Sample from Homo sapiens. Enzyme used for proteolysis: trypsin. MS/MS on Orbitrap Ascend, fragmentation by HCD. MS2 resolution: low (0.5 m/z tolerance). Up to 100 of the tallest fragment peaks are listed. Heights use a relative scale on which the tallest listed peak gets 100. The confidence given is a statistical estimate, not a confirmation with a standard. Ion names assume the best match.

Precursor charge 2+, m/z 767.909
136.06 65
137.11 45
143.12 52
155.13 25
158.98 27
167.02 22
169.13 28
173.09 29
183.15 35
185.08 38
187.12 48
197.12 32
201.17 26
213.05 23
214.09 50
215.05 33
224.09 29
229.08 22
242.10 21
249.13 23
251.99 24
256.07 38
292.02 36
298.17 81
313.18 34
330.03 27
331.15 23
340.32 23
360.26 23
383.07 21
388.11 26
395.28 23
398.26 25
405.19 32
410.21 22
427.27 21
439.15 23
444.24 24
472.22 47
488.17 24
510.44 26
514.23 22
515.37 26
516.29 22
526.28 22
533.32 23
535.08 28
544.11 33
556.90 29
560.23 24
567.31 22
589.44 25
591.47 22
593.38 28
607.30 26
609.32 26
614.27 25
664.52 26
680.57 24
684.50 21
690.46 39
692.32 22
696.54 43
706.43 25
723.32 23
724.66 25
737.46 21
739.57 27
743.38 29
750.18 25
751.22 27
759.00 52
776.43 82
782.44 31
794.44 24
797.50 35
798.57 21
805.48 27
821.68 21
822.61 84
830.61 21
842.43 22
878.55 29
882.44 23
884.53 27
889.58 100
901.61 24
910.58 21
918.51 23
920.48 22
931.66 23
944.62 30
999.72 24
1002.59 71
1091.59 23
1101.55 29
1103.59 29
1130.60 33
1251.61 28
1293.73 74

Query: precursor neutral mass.
1533.803 Da, which is the difference m/z − 1.00728 multiplied by 2.

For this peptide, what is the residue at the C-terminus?
R (arginine).

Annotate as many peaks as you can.
y(1) at 185.08; y(2) at 298.17; y(4) at 560.23; y(6) at 776.43; y(7) at 889.58; y(8) at 1002.59; y(9) at 1130.60; y(10) at 1293.73; b(2) at 242.10; b(3) at 405.19; b(4) at 533.32; b(2)-H2O at 224.09; b(3)-NH3 at 388.11; b(7)-H2O at 842.43; a(2) at 214.09; prec-H2O++ at 759.00; imm Y at 136.06

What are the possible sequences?
QLYQILTDFDIR[+10.0083]
Estimated confidence: 0.99
Alternative assignments: none in contention

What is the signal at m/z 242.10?
m/z 242.10 = b(2); the first 2 residues (QL), charge 1+.

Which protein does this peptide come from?
Casein kinase II subunit alpha' (CSNK2A2, P19784), residues 124 to 135.

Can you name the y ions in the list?
y1, y2, y4, y6, y7, y8, y9 and y10.